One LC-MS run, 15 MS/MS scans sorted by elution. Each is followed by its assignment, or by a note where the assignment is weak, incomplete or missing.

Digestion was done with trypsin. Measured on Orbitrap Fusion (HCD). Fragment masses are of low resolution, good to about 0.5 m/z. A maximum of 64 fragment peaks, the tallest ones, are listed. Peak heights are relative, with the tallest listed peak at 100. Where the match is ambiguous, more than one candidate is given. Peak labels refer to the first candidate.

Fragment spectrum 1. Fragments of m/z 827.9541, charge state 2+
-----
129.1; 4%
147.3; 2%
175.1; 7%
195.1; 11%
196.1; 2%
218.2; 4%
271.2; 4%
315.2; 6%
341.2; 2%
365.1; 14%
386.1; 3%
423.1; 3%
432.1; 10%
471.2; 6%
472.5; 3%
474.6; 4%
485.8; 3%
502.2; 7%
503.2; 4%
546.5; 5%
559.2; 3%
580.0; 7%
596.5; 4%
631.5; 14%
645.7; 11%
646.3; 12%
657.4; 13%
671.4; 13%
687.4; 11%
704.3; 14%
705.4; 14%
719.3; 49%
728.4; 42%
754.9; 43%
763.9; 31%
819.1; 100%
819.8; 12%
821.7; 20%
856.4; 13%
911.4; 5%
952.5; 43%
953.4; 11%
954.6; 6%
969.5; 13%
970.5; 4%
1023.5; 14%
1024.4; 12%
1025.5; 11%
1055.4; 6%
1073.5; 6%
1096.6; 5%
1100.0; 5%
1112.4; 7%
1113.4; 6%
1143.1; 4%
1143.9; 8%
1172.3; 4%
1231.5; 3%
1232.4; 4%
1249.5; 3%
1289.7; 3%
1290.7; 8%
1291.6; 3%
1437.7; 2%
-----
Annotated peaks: 147.3 -> y1 +K; 218.2 -> y2 +A; 365.1 -> y3 +F; 502.2 -> y4 +H; 559.2 -> y5 +G; 856.4 -> y8 +PEA; 728.4 -> y13^2; 763.9 -> y14^2 +A; 315.2 -> b3 +KAN(+0.98); 471.2 -> b4 +R; 671.4 -> b6 +VT; 1096.6 -> b10; 1290.7 -> b12 +GH; 129.1 -> y1-H2O; 719.3 -> b13^2 or y13-H2O^2; 754.9 -> b14^2 or y14-H2O^2; 819.1 -> parent-H2O^2; 1291.6 -> b12 isotope
Suggested sequence: KAN(+0.98)RVTKPEAGHFAK
Match probability: 98%
Calculated monoisotopic mass: 1653.8951 Da

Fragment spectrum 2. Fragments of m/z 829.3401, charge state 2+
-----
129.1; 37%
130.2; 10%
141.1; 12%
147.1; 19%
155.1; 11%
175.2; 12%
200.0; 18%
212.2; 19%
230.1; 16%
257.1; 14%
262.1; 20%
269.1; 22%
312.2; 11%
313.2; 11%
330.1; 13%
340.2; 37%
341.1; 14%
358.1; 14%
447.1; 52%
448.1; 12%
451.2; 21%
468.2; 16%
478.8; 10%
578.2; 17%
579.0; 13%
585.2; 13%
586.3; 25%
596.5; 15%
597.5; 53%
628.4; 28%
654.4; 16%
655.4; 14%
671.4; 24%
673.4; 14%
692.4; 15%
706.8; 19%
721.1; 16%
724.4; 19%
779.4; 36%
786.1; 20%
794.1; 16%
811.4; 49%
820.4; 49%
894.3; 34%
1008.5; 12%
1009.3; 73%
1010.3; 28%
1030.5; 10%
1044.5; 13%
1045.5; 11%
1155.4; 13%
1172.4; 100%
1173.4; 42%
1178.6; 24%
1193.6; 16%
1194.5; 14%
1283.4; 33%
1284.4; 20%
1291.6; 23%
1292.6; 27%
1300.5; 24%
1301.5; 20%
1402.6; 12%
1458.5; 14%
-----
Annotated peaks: 147.1 -> y1 +K; 262.1 -> y2 +N(+0.98); 447.1 -> y4 +GQ; 578.2 -> y5 +M; 779.4 -> y7 +SN; 894.3 -> y8 +D; 1009.3 -> y9 +D; 1172.4 -> y10 +Y; 1300.5 -> y11 +Q; 1458.5 -> y13 +GT; 129.1 -> b2 +GA; 200.0 -> b3 +A; 257.1 -> b4 +G; 358.1 -> b5 +T; 1155.4 -> y10-NH3; 1283.4 -> y11-NH3; 340.2 -> b5-H2O; 468.2 -> b6-H2O; 330.1 -> a5; 820.4 -> parent-H2O^2; 448.1 -> y4 isotope; 1010.3 -> y9 isotope; 1173.4 -> y10 isotope; 1284.4 -> y11-NH3 isotope; 1301.5 -> y11 isotope
Suggested sequence: GAAGTQYDDSNMGQN(+0.98)K
Match probability: 98%
Calculated monoisotopic mass: 1656.6686 Da

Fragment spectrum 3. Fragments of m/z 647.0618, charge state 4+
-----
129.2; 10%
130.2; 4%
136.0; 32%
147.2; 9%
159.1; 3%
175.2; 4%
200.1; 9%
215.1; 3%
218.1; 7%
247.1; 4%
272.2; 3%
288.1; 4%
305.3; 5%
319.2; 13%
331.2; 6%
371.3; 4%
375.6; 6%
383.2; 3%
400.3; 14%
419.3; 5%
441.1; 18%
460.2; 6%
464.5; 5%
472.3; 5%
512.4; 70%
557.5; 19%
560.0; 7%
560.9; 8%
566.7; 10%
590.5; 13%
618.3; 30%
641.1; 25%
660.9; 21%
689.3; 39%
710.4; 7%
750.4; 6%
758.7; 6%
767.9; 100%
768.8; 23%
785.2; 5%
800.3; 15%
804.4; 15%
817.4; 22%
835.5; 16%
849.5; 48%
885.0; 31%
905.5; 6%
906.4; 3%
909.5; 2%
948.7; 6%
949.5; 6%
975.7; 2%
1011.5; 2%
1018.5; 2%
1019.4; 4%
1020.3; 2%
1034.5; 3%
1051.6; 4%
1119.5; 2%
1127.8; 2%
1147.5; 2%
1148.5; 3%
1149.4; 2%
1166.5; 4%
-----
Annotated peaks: 147.2 -> y1 +K; 218.1 -> y2 +A; 331.2 -> y3 +L; 460.2 -> y4 +E; 618.3 -> y6 +SA; 689.3 -> y7 +A; 817.4 -> y8 +Q; 1051.6 -> y10 +YA; 1166.5 -> y11 +D; 371.3 -> b3 +K(+42.01)AE; 319.2 -> b5^2 +EH; 750.4 -> b6 +I; 419.3 -> b7^2 +S; 1011.5 -> b9 +SS; 660.9 -> b12^2 +HGD; 441.1 -> b12^3; 767.9 -> b14^2 +VD; 512.4 -> b14^3; 849.5 -> b15^2 +Y; 566.7 -> b15^3; 885.0 -> b16^2 +A; 590.5 -> b16^3; 129.2 -> y1-H2O; 200.1 -> y2-H2O; 136.0 -> Imm-Y
Suggested sequence: K(+42.01)AEEHISSSHGDVDYAQASAELAK
Match probability: 75%
Alternatives: (+42.01)-KAEEHISSSHGDVDYAQASAELAK (5%); none of these (20%)
The site of the modification is ambiguous.

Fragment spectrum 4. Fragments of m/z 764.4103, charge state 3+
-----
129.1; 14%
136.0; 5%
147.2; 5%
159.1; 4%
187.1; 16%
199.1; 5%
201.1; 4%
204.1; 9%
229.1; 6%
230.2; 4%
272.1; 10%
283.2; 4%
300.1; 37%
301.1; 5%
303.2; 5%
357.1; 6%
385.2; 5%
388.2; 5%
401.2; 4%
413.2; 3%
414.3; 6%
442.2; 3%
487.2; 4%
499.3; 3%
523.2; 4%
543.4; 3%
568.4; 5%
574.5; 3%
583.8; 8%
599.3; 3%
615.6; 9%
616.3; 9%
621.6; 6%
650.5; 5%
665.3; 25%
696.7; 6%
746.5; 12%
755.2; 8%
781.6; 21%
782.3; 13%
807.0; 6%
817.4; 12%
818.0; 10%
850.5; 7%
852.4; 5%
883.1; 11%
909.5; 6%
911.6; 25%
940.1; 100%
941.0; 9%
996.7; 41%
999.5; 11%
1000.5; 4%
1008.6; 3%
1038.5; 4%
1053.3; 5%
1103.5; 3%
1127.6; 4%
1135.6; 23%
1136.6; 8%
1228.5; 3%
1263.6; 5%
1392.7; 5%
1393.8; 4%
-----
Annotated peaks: 147.2 -> y1 +K; 414.3 -> y3 +PK(+42.01); 781.6 -> y7; 909.5 -> y8 +K; 1038.5 -> y9 +E; 1135.6 -> y10 +P; 568.4 -> y10^2; 1263.6 -> y11 +Q; 1392.7 -> y12 +E; 746.5 -> y13^2 +V; 817.4 -> y15^2 +AA; 883.1 -> y16^2 +M; 911.6 -> y17^2 +G; 940.1 -> y18^2 +G; 996.7 -> y19^2 +L; 1053.3 -> y20^2 +I; 187.1 -> b2 +GE; 300.1 -> b3 +I; 413.2 -> b4 +L; 129.1 -> y1-H2O; 272.1 -> a3; 385.2 -> a4; 442.2 -> a5; 499.3 -> a6; 782.3 -> b9-H2O or y14^2; 1136.6 -> y10 isotope; 1393.8 -> y12 isotope
Suggested sequence: GEILGGMAAVEQPEKPAAQPK(+42.01)K
Match probability: 75%
Alternatives: none of these (25%)

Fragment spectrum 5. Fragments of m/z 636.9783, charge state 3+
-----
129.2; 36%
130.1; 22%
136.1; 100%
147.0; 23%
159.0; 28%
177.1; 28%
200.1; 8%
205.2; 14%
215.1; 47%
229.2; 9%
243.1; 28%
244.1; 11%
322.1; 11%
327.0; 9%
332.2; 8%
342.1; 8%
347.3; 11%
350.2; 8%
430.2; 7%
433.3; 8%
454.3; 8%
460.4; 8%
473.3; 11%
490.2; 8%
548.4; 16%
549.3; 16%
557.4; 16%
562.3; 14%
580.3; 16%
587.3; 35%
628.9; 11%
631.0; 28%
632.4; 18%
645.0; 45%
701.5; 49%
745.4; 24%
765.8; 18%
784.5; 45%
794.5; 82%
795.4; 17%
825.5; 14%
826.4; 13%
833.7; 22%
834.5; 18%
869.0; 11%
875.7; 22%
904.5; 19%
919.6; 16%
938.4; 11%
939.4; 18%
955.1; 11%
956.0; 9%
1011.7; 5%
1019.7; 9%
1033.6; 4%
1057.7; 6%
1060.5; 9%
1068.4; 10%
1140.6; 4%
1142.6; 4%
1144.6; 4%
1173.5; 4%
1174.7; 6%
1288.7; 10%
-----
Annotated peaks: 147.0 -> y1 +K; 347.3 -> y3 +SL; 460.4 -> y4 +I; 745.4 -> y6 +RE; 1173.5 -> y11; 587.3 -> y11^2; 1288.7 -> y12 +N(+0.98); 645.0 -> y12^2; 430.2 -> y12^3; 701.5 -> y13^2 +I; 765.8 -> y14^2 +E; 794.5 -> y15^2 +G; 875.7 -> y16^2 +Y; 904.5 -> y17^2 +G; 159.0 -> b2 +TG; 322.1 -> b3 +Y; 454.3 -> b9^2; 825.5 -> b16^2; 129.2 -> y1-H2O; 243.1 -> y2-NH3; 490.2 -> b5-H2O or b10^2; 631.0 -> parent-H2O^3; 136.1 -> Imm-Y
Suggested sequence: TGYGEIN(+0.98)GNAGEREISLK
Match probability: 75%
Alternatives: TGYGEINGN(+0.98)AGEREISLK (10%)
The site of the modification is ambiguous.

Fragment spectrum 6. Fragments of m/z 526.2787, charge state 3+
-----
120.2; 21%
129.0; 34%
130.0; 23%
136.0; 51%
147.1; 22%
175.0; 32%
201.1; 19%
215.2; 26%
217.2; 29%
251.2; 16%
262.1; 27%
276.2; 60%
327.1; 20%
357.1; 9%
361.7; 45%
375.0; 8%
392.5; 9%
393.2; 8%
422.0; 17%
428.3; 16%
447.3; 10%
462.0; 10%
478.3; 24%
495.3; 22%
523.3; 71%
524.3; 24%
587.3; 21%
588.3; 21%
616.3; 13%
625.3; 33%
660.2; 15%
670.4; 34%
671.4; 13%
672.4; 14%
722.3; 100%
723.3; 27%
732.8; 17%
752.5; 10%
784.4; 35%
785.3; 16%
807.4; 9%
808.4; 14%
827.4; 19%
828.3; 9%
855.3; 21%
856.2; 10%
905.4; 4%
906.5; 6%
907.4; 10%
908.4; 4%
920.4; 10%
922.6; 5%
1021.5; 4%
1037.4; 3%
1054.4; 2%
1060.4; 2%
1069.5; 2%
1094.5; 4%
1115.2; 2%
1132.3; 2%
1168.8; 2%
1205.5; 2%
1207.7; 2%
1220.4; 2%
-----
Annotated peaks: 175.0 -> y1 +R; 276.2 -> y2 +T; 478.3 -> y4 +SN(+0.98); 625.3 -> y5 +F; 722.3 -> y6 +P; 361.7 -> y6^2; 907.4 -> y8 +NA; 1054.4 -> y9 +F; 327.1 -> b3 +RGI; 523.3 -> b5 +PV; 262.1 -> b5^2; 670.4 -> b6 +F; 784.4 -> b7 +N; 428.3 -> b8^2 +A; 1037.4 -> y9-NH3; 129.0 -> a1; 495.3 -> a5; 120.2 -> Imm-F; 524.3 -> b5 isotope; 671.4 -> b6 isotope; 723.3 -> y6 isotope; 785.3 -> b7 isotope; 908.4 -> y8 isotope
Suggested sequence: RGIPVFNAPFSN(+0.98)TR
Match probability: 99%
Calculated monoisotopic mass: 1575.8158 Da

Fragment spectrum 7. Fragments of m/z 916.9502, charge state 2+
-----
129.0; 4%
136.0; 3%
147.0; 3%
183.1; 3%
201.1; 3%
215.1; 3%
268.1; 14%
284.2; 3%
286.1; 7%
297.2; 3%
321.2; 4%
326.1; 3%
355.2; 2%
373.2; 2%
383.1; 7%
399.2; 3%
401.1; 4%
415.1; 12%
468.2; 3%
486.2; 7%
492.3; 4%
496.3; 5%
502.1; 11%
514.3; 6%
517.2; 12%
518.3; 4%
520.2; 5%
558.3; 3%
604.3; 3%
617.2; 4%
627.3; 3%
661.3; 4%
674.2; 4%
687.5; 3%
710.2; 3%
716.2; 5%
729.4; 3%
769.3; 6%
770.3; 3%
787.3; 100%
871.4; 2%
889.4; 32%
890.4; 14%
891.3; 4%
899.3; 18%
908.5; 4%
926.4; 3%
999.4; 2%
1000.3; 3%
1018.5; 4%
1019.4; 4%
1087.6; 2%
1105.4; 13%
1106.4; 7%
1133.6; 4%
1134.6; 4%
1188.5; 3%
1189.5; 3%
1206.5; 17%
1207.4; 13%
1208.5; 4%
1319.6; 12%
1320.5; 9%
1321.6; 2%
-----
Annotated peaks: none made
Suggested sequence: unidentified

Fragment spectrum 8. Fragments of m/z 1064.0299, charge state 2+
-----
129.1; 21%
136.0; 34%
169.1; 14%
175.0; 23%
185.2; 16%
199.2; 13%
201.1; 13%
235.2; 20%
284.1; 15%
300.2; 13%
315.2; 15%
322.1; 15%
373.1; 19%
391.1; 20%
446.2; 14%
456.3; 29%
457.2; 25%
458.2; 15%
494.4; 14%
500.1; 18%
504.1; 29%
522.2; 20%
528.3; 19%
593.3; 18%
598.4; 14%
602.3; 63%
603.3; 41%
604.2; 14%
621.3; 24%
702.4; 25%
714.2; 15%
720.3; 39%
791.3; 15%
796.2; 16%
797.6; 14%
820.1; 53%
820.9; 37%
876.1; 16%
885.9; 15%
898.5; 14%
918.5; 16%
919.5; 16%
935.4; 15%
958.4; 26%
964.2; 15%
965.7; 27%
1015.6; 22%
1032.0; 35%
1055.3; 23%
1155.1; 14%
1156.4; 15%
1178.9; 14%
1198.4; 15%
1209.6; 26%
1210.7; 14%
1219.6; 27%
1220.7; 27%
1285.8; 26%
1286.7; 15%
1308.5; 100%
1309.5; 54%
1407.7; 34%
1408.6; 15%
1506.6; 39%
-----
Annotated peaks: 1055.3 -> y9; 1308.5 -> y12 +PVG; 1407.7 -> y13 +V; 1506.6 -> y14 +V; 322.1 -> b3 +GYT; 522.2 -> b5 +SL; 621.3 -> b6 +V; 720.3 -> b7 +V; 1015.6 -> b10 +VPV; 1209.6 -> b12 +GH; 391.1 -> b4-H2O; 504.1 -> b5-H2O; 898.5 -> b9-H2O; 593.3 -> a6; 136.0 -> Imm-Y; 1210.7 -> b12 isotope; 1309.5 -> y12 isotope; 1408.6 -> y13 isotope
Suggested sequence: GYTSLVVVPVGHHSVEDFNA
Match probability: 90%
Calculated monoisotopic mass: 2126.0433 Da

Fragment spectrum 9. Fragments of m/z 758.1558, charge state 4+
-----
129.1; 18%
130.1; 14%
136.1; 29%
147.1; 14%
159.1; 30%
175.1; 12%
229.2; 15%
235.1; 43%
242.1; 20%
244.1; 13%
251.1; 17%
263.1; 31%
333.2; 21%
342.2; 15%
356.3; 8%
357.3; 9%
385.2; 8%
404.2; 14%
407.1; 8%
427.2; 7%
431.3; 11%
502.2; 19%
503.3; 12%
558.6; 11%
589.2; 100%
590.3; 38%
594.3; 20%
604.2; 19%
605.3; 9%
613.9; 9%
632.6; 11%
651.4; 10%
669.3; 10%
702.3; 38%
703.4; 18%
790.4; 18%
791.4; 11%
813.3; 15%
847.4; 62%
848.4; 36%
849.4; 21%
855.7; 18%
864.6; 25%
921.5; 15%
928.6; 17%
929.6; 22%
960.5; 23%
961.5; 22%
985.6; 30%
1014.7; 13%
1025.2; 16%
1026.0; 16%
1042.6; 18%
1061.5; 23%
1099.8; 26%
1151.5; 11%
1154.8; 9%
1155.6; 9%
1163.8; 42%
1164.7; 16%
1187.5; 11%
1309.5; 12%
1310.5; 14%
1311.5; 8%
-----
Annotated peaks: 175.1 -> y1 +R; 431.3 -> y3 +QQ; 502.2 -> y4 +A; 589.2 -> y5 +S; 864.6 -> y15^2; 929.6 -> y25^3; 242.1 -> b2 +IQ; 356.3 -> b3 +N; 427.2 -> b4 +A; 1187.5 -> b11; 594.3 -> b11^2; 928.6 -> b17^2; 1099.8 -> b20^2 +LND; 702.3 -> y6 or b6; 1154.8 -> b21-H2O^2 or y21-H2O^2; 1163.8 -> y21^2 or b21^2; 590.3 -> y5 isotope
Suggested sequence: IQNAFKEVADALALRQSLNDQISAQQR isolated at M+2
Match probability: 70%
Alternatives: IQNAFKEVADALALRQSLN(+0.98)DQISAQQR isolated at M+1 (20%); IQNAFKEVADALALRQ(+0.98)SLNDQISAQQR isolated at M+1 (10%)
The 1 Da shift has two readings: isotope or deamidation.

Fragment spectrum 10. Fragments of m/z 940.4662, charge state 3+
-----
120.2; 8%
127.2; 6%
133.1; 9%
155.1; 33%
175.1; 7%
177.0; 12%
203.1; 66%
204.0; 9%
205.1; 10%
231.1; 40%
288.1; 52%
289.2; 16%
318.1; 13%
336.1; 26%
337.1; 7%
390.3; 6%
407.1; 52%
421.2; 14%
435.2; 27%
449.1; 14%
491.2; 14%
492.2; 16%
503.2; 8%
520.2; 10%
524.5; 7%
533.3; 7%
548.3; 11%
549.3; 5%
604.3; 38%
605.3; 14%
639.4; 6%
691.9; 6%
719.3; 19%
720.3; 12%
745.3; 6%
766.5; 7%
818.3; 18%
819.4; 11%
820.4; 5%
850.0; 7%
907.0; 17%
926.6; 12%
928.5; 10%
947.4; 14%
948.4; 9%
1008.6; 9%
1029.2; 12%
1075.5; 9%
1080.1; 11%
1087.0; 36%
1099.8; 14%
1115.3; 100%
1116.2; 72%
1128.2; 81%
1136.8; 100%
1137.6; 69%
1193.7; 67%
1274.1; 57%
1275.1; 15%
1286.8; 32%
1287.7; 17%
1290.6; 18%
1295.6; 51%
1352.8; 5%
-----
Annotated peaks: none made
Suggested sequence: no peptide assigned

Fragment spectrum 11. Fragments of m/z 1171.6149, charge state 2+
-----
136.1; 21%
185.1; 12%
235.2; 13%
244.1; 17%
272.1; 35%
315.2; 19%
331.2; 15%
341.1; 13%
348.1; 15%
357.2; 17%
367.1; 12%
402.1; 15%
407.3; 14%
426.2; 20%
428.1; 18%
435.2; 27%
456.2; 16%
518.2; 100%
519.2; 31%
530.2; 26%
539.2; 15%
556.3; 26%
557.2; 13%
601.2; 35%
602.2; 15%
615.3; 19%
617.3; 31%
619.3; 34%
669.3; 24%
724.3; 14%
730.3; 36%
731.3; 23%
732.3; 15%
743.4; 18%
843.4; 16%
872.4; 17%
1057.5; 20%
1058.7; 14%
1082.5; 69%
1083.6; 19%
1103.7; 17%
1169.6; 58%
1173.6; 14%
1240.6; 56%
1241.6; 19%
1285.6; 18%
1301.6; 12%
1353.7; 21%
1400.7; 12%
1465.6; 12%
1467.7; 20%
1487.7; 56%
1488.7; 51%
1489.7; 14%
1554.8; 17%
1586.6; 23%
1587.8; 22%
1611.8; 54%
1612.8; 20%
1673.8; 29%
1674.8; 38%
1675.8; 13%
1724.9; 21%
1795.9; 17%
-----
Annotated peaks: 518.2 -> y5; 617.3 -> y6 +V; 730.3 -> y7 +L; 843.4 -> y8 +I; 1057.5 -> y10 +DV; 1400.7 -> y13 +DID; 1487.7 -> y14 +S; 1673.8 -> y16 +SV; 185.1 -> b2 +AL; 428.1 -> b4 +QD; 556.3 -> b6 +AG; 669.3 -> b7 +L; 539.2 -> b6-NH3; 1285.6 -> b13 or y12; 519.2 -> y5 isotope; 557.2 -> b6 isotope; 1488.7 -> y14 isotope
Suggested sequence: ALQDAGLSVSDIDDVILVGGQTR
Match probability: 99%
Calculated monoisotopic mass: 2341.2125 Da

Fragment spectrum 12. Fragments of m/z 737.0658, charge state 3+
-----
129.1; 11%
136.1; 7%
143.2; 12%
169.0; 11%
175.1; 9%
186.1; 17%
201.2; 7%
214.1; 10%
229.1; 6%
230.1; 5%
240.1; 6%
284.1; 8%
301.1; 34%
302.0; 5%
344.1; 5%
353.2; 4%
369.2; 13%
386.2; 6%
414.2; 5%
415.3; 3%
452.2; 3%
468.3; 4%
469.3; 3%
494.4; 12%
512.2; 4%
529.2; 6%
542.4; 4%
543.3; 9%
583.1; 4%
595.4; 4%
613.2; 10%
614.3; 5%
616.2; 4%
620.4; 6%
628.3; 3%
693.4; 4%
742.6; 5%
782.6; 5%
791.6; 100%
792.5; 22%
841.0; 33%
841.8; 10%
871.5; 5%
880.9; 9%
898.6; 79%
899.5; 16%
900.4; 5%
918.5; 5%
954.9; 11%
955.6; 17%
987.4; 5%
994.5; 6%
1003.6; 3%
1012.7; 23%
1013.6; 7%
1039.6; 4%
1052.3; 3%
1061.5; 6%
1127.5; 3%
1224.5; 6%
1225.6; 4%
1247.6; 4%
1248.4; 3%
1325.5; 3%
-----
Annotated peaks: none made
Suggested sequence: no reliable match

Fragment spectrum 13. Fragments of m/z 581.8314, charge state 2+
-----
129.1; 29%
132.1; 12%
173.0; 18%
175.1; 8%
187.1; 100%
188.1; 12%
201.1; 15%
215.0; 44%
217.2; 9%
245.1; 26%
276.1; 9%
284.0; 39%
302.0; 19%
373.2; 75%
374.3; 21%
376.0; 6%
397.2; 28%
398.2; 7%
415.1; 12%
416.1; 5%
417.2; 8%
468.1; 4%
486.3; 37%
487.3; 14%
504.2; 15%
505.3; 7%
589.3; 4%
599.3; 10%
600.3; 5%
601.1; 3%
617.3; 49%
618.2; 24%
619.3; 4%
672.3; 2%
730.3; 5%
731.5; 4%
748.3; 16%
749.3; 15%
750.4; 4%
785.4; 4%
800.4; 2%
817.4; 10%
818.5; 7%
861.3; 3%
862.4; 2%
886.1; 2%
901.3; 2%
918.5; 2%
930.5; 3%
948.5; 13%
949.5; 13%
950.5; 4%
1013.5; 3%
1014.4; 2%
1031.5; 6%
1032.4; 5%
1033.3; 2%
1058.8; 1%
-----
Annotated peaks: 132.1 -> y1 +I; 245.1 -> y2 +I; 373.2 -> y3 +K; 617.3 -> y5 +PF; 748.3 -> y6 +M; 861.3 -> y7 +I; 948.5 -> y8 +S; 215.0 -> b2 +DV; 302.0 -> b3 +S; 415.1 -> b4 +I; 918.5 -> b8; 1031.5 -> b9 +I; 599.3 -> y5-H2O; 730.3 -> y6-H2O; 930.5 -> y8-H2O; 284.0 -> b3-H2O; 397.2 -> b4-H2O; 901.3 -> b8-NH3; 1013.5 -> b9-H2O; 187.1 -> a2; 374.3 -> y3 isotope; 398.2 -> b4-H2O isotope; 416.1 -> b4 isotope; 618.2 -> y5 isotope; 1032.4 -> b9 isotope
Suggested sequence: DVSIMPFKII
Match probability: 99%
Calculated monoisotopic mass: 1161.6468 Da

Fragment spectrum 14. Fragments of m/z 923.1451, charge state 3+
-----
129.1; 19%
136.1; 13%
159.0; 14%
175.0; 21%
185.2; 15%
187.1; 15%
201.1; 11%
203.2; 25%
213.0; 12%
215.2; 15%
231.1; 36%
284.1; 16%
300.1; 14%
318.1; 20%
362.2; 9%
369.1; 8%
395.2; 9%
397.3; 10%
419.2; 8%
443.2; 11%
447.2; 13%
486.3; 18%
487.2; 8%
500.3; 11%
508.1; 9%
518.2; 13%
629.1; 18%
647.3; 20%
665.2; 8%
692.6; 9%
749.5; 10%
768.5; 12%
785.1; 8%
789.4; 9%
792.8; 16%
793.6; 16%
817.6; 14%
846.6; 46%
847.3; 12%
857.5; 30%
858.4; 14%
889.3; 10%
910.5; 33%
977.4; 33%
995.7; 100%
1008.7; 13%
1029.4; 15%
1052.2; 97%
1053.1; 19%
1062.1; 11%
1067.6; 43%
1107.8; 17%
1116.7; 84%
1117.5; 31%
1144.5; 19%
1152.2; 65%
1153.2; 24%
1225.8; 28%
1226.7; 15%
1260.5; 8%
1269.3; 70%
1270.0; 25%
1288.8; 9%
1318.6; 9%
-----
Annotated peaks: 175.0 -> y1 +R; 629.1 -> y11^2; 749.5 -> y13^2 +LK; 500.3 -> y13^3; 792.8 -> y14^2 +S; 857.5 -> y15^2 +E; 995.7 -> y17^2 +FE; 1052.2 -> y18^2 +L; 1116.7 -> y19^2 +Q(+0.98); 1152.2 -> y20^2 +A; 768.5 -> y20^3; 1225.8 -> y21^2 +F; 817.6 -> y21^3; 1269.3 -> y22^2 +S; 846.6 -> y22^3; 231.1 -> b2 +TE; 318.1 -> b3 +S; 665.2 -> b6 +FAQ(+0.98); 692.6 -> b12^2; 369.1 -> y3-H2O; 213.0 -> b2-H2O; 300.1 -> b3-H2O; 447.2 -> b4-H2O; 518.2 -> b5-H2O; 647.3 -> b6-H2O; 203.2 -> a2
Suggested sequence: TESFAQ(+0.98)LFEESLKEIETRPGSIVR
Match probability: 98%
Calculated monoisotopic mass: 2766.4076 Da

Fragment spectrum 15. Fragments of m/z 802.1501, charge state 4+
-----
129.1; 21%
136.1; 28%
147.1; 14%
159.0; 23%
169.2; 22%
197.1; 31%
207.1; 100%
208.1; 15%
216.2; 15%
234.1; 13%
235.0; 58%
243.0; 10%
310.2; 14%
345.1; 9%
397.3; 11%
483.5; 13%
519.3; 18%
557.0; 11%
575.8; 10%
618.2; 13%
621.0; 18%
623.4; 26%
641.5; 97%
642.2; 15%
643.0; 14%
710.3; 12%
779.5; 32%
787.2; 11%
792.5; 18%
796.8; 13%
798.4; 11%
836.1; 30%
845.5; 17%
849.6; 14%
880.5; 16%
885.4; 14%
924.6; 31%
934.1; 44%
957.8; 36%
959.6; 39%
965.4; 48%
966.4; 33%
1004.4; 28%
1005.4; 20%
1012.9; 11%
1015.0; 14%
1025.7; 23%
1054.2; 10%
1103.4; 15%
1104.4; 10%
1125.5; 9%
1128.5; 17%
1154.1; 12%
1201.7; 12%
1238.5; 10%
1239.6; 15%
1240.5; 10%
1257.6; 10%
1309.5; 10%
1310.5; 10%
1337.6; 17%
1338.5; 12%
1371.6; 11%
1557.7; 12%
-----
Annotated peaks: 147.1 -> y1 +K; 519.3 -> y4 +GWE; 618.2 -> y5 +V; 965.4 -> y8 +PHI; 483.5 -> y8^2; 1128.5 -> y9 +Y; 1371.6 -> y11 +DQ; 1557.7 -> y12 +W; 779.5 -> y12^2; 836.1 -> y13^2 +L; 885.4 -> y14^2 +V; 934.1 -> y15^2 +P; 957.8 -> y23^3; 235.0 -> b2 +SF; 1238.5 -> b10; 1337.6 -> b11 +V; 129.1 -> y1-H2O; 1239.6 -> y10-NH3; 207.1 -> a2; 136.1 -> Imm-Y; 159.0 -> Imm-W; 966.4 -> y8 isotope; 1240.5 -> y10-NH3 isotope; 1338.5 -> b11 isotope
Suggested sequence: SFVDGEWRFNVPVLWDQYPHIVGWEK isolated at M+2
Match probability: 98%
Calculated monoisotopic mass: 3202.5665 Da